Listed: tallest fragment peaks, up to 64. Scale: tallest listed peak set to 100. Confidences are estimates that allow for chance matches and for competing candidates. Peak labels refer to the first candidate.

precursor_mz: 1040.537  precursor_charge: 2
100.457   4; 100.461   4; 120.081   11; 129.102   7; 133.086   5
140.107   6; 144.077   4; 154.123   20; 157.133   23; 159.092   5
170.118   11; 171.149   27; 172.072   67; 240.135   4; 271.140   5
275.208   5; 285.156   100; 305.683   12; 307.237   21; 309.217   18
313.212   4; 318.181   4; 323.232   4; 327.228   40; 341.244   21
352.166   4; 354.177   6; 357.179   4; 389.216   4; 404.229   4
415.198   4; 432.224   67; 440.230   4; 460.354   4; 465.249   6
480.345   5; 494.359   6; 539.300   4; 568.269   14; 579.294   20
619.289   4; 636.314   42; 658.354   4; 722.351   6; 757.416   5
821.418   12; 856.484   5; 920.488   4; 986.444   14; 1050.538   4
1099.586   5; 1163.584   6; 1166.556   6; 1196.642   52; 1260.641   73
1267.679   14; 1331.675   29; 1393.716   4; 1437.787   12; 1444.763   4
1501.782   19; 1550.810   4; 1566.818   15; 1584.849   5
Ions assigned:
b2 285.16
y11 1260.64
b3 432.22
b1 172.07
y11-CH4SO 1196.64
b5 636.31
y12 1331.68
b4 579.29
y14 1501.78
y12-CH4SO 1267.68
y7 821.42
y14-CH4SO 1437.79
Imm-F 120.08
y1-H2O 129.10
y6 722.35
y10 1163.58
IFFG internal 465.25
y8-CH4SO 856.48
y7-CH4SO 757.42
Imm-W 159.09
y15-CH4SO 1584.85
y2 275.21
y10-CH4SO 1099.59
FFG internal 352.17
b5-NH3 619.29
b3-NH3 415.20
y13 1444.76
FGL internal 318.18
PGWVV internal 539.30
a1 144.08
a3 404.23
y6-CH4SO 658.35
y8 920.49
FGLA internal 389.22
PGWV internal 440.23
Call: [Carbamyl]-QIFFGLAPGWVVNM[Oxidation]ADKK, 0.90
Molecular formula: C97H146N24O25S; Theoretical neutral mass: 2079.0612 Da; Explained intensity: 66%; Backbone bonds with an ion: 12 of 17; From protein: Large ribosomal subunit protein uL15m (Mrpl15, Q9CPR5); Position in protein: 263-280; Taxon: Mus musculus; Residues whose order the peaks leave open: G9-W10, N13-D16

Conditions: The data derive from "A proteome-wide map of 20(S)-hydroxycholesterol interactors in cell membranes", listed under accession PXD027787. Taxon: Mus musculus. Digestion enzyme: trypsin. Fragmentation by HCD.